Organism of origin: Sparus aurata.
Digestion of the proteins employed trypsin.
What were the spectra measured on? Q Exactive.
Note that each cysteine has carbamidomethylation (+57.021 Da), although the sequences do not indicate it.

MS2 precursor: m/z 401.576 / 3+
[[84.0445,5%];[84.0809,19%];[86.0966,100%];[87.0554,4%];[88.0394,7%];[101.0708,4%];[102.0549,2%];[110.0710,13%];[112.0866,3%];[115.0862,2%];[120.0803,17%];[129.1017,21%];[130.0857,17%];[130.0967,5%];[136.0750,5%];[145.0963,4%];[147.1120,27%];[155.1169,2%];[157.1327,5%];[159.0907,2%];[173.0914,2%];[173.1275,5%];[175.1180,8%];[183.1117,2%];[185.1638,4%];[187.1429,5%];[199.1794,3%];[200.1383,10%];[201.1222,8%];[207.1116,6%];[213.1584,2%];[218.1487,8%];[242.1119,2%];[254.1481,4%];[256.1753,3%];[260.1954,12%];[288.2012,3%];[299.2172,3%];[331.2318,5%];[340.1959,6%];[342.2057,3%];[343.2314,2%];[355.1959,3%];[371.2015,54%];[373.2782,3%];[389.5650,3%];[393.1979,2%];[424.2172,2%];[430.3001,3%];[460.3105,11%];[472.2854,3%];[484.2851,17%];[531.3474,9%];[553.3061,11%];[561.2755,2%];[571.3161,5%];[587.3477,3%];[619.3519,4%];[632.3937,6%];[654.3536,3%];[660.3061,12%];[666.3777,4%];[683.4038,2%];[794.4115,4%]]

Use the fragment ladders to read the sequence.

Precursor record: m/z 401.576 | charge 3+ | neutral mass 1201.706 Da.

Here is the y series, read from the C-terminus and starting from water plus a proton (19.018):
y1 147.1120: +128.0942 = K
y2 260.1954: +113.0834 = L/I
y3 373.2782: +113.0828 = L/I
y4 460.3105: +87.0323 = S
y5 531.3474: +71.0369 = A
y6 632.3937: +101.0463 = T
Remaining mass between the last y ion and MH+: 570.32 = a gap (residues unknown)

Beginning at a proton (1.007), read the b ions from the N-terminus:
b2 256.1753: +255.1680 = a gap (could be R + V, in either order)
b3 371.2015: +115.0262 = D
b4 484.2851: +113.0836 = L/I
b5 571.3161: +87.0310 = S

Result: [gap 255.1680]DLSTASLLK, incomplete where a mass is shown. Leu and Ile weigh the same, so both are written L.

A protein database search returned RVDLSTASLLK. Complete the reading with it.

255.1680: RV, 255.170 by calculation
Total: 1201.703 Da calculated, 1201.706 Da from the precursor.

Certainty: 0.99
Assignments: 147.1120 [y1+] | 260.1954 [y2+] | 373.2782 [y3+] | 187.1429 [y3++] | 460.3105 [y4+] | 531.3474 [y5+] | 632.3937 [y6+] | 256.1753 [b2+] | 371.2015 [b3+] | 484.2851 [b4+] | 571.3161 [b5+] | 129.1017 [y1-H2O+] | 130.0857 [y1-NH3+] | 120.0803 [b2-NH3++] | 553.3061 [b5-H2O+] | 654.3536 [b6-H2O+] | 145.0963 [internal-TA-CO] | 173.0914 [internal-TA] | 173.1275 [internal-LS-CO] | 183.1117 [internal-LS-H2O] | 201.1222 [internal-LS] | 84.0809 [imm K-NH3] | 86.0966 [imm L/I] | 88.0394 [imm D] | 112.0866 [imm R-NH3]